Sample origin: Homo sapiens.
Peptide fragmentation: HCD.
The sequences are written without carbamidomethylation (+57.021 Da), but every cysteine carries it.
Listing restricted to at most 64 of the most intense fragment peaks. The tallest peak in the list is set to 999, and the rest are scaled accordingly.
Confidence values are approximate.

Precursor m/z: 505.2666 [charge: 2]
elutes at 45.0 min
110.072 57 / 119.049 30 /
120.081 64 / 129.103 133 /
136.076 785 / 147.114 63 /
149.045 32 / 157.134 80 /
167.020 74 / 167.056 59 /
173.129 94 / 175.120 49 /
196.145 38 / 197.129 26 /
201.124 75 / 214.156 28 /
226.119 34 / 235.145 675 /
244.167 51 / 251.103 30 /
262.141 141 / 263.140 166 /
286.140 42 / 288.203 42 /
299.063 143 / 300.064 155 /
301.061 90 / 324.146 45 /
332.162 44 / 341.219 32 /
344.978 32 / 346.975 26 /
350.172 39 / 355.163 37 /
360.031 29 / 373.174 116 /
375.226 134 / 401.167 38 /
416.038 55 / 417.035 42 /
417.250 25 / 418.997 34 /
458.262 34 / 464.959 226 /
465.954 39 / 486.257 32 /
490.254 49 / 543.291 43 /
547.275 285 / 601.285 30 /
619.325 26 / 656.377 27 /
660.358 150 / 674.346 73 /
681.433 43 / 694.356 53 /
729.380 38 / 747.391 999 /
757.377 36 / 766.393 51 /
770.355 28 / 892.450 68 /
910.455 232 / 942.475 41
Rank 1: VYSLGDIDK (prob. 99%)
Modifications: none
Precursor mass error: +5.8 ppm
Matched intensity: 67%
Order not shown by the fragments: none
Peak assignments:
110.072 57 n/a / 119.049 30 n/a /
120.081 64 n/a / 129.103 133 y1-H2O /
136.076 785 imm Y / 147.114 63 y1 /
149.045 32 n/a / 157.134 80 n/a /
167.020 74 n/a / 167.056 59 n/a /
173.129 94 internal SL-CO / 175.120 49 n/a /
196.145 38 n/a / 197.129 26 n/a /
201.124 75 internal SL / 214.156 28 n/a /
226.119 34 n/a / 235.145 675 a2 /
244.167 51 n/a / 251.103 30 internal YS /
262.141 141 y2 / 263.140 166 b2 /
286.140 42 internal LGD / 288.203 42 n/a /
299.063 143 n/a / 300.064 155 n/a /
301.061 90 n/a / 324.146 45 n/a /
332.162 44 b3-H2O / 341.219 32 n/a /
344.978 32 n/a / 346.975 26 n/a /
350.172 39 b3 / 355.163 37 n/a /
360.031 29 n/a / 373.174 116 internal SLGD /
375.226 134 y3 / 401.167 38 internal GDID /
416.038 55 n/a / 417.035 42 n/a /
417.250 25 n/a / 418.997 34 n/a /
458.262 34 n/a / 464.959 226 n/a /
465.954 39 n/a / 486.257 32 n/a /
490.254 49 y4 / 543.291 43 n/a /
547.275 285 y5 / 601.285 30 n/a /
619.325 26 n/a / 656.377 27 n/a /
660.358 150 y6 / 674.346 73 n/a /
681.433 43 n/a / 694.356 53 n/a /
729.380 38 y7-H2O / 747.391 999 y7 /
757.377 36 n/a / 766.393 51 n/a /
770.355 28 n/a / 892.450 68 y8-H2O /
910.455 232 y8 / 942.475 41 n/a